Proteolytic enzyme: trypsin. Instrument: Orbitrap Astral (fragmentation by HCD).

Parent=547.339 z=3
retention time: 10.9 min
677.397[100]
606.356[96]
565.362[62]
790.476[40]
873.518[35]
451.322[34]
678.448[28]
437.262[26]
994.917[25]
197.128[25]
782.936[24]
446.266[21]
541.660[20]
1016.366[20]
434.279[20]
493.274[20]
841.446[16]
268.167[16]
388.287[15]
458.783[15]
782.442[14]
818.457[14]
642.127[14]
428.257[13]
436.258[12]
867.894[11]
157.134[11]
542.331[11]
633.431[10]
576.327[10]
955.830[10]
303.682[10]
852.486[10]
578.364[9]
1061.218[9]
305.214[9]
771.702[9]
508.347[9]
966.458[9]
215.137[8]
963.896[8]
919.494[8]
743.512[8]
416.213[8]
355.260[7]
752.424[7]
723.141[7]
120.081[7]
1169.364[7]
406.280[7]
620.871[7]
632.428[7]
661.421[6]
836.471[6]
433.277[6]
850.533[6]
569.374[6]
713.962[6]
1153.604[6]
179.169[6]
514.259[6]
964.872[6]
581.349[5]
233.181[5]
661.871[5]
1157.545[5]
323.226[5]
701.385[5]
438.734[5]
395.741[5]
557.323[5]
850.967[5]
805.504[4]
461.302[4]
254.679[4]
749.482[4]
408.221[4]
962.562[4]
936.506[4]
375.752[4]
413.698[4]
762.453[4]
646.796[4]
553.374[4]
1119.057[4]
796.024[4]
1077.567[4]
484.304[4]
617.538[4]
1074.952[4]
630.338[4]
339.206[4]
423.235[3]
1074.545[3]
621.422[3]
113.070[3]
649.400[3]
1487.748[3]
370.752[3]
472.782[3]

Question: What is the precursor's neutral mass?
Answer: 1638.995 Da [(m/z − 1.00728) × 3].

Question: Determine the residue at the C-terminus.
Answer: K = lysine.

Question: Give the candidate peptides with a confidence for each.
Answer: [TMTpro]-MGLALTALNK[TMTpro] [99%]

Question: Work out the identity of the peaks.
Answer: LT-H2O internal = 197.128 | LT internal = 215.137 | whole tag = 305.214 | b1 = 436.258 | y1 = 451.322 | b2 = 493.274 | precursor-NH3^3 = 541.660 | y2 = 565.362 | a3 = 578.364 | b3 = 606.356 | a4 = 649.400 | y3-NH3 = 661.421 | b4 = 677.397 | y3 = 678.448 | y4 = 749.482 | b5 = 790.476 | y5 = 850.533 | b6-H2O = 873.518 | b7 = 962.562